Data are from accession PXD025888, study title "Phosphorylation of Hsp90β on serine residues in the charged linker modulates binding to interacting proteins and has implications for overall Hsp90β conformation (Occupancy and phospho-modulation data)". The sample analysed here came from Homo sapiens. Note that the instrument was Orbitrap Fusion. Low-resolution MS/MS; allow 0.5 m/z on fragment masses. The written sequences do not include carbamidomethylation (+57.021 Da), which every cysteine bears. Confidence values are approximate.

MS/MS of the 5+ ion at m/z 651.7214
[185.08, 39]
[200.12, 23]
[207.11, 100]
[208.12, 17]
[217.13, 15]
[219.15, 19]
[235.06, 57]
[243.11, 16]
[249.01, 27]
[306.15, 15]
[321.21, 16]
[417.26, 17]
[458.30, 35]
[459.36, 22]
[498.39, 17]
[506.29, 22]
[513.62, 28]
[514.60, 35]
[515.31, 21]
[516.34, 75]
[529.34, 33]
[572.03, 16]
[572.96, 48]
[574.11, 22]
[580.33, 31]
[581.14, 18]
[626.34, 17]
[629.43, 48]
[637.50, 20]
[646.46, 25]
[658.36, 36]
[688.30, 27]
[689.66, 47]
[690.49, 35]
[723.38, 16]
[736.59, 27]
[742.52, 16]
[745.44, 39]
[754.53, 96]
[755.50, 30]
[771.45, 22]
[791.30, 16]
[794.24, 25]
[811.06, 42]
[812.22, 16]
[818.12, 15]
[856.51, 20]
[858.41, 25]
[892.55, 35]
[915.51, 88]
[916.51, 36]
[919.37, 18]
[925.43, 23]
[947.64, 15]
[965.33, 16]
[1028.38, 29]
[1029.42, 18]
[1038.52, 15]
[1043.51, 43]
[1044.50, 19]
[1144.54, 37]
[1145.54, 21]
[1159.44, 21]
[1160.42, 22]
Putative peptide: AYAANSHQGQMLAQYIESFTQGSIEAHK[+8.0142]R[+10.0083]
Assignment confidence: 0.99
Could also be: none
Calculated mass: 3253.5694 Da
Share of listed intensity explained: 57%
Taxon: Homo sapiens
Observed mass: 3253.571 Da
Ion assignments:
[185.08, 39] <y1>
[200.12, 23] <n/a>
[207.11, 100] <a2>
[208.12, 17] <n/a>
[217.13, 15] <b2-H2O>
[219.15, 19] <n/a>
[235.06, 57] <b2>
[243.11, 16] <n/a>
[249.01, 27] <n/a>
[306.15, 15] <b3>
[321.21, 16] <y2>
[417.26, 17] <n/a>
[458.30, 35] <y3>
[459.36, 22] <n/a>
[498.39, 17] <n/a>
[506.29, 22] <n/a>
[513.62, 28] <n/a>
[514.60, 35] <b10^2>
[515.31, 21] <n/a>
[516.34, 75] <n/a>
[529.34, 33] <y4>
[572.03, 16] <n/a>
[572.96, 48] <y10^2>
[574.11, 22] <n/a>
[580.33, 31] <b11^2>
[581.14, 18] <n/a>
[626.34, 17] <n/a>
[629.43, 48] <n/a>
[637.50, 20] <n/a>
[646.46, 25] <y11^2>
[658.36, 36] <y5>
[688.30, 27] <n/a>
[689.66, 47] <n/a>
[690.49, 35] <n/a>
[723.38, 16] <n/a>
[736.59, 27] <b14^2>
[742.52, 16] <n/a>
[745.44, 39] <n/a>
[754.53, 96] <y13^2>
[755.50, 30] <n/a>
[771.45, 22] <y6>
[791.30, 16] <n/a>
[794.24, 25] <n/a>
[811.06, 42] <y14^2>
[812.22, 16] <n/a>
[818.12, 15] <b15^2>
[856.51, 20] <n/a>
[858.41, 25] <y7>
[892.55, 35] <y15^2>
[915.51, 88] <y8>
[916.51, 36] <y8+i>
[919.37, 18] <n/a>
[925.43, 23] <n/a>
[947.64, 15] <y16-H2O^2>
[965.33, 16] <n/a>
[1028.38, 29] <b10>
[1029.42, 18] <b10+i>
[1038.52, 15] <n/a>
[1043.51, 43] <y9>
[1044.50, 19] <y9+i>
[1144.54, 37] <y10>
[1145.54, 21] <y10+i>
[1159.44, 21] <b11>
[1160.42, 22] <n/a>